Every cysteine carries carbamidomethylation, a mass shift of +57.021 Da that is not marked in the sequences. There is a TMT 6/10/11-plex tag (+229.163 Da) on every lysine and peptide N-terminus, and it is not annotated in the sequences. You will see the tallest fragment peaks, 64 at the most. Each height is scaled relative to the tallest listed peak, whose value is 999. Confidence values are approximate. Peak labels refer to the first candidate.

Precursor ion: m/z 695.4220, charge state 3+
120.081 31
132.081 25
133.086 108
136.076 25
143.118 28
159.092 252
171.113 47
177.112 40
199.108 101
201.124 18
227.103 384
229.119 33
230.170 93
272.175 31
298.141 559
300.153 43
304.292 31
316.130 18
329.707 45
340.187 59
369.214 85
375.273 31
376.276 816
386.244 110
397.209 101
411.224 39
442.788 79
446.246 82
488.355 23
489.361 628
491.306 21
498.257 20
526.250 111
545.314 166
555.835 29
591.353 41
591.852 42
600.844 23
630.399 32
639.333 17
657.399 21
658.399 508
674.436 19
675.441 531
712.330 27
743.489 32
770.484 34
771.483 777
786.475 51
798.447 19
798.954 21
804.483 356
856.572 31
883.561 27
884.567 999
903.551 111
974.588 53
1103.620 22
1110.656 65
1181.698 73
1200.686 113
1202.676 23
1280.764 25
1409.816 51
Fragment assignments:
376.276 y1 +K
489.361 y2 +I
675.441 y3 +W
804.483 y4 +E
903.551 y5 +V
974.588 y6 +A
1200.686 y8 +PE
600.844 y8^2+
446.246 b2 +TD
545.314 b3 +V
658.399 b4 +I
771.483 b5 +I
884.567 b6 +L
1110.656 b8 +PE
1181.698 b9 +A
1280.764 b10 +V
1409.816 b11 +E
329.707 y3-NH3^2+
786.475 y4-H2O
630.399 a4
743.489 a5
856.572 a6
143.118 int. AV-CO
171.113 int. AV
199.108 int. PE-CO
201.124 int. VE-CO
227.103 int. PE
229.119 int. VE
298.141 int. PEA
300.153 int. EAV
316.130 int. EW
340.187 int. LPE
397.209 int. PEAV
411.224 int. LPEA
526.250 int. PEAVE
712.330 int. PEAVEW
159.092 Imm-W
230.170 whole tag
Best hit: TDVIILPEAVEWIK
Estimated probability: 99%
Could also be: none
PTMs: only the fixed ones
Monoisotopic mass: 2083.2335 Da
Precursor mass error: +5.1 ppm
Matched intensity: 88%
Source protein: Endoplasmic reticulum aminopeptidase 1 (Erap1, Q9JJ22)
Taxon: Rattus norvegicus
Order not fixed by the main ion series: T1-D2, P7-E8

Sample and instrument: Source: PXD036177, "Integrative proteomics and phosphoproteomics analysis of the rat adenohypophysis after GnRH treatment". The sample under study is from Rattus norvegicus. Recorded for this sample: material: adenohypophysis; multiplexed conditions: negative control and GnRH (gonadorelin) treated. Proteins were digested with trypsin. MS instrument: Q Exactive HF | fragmentation: HCD.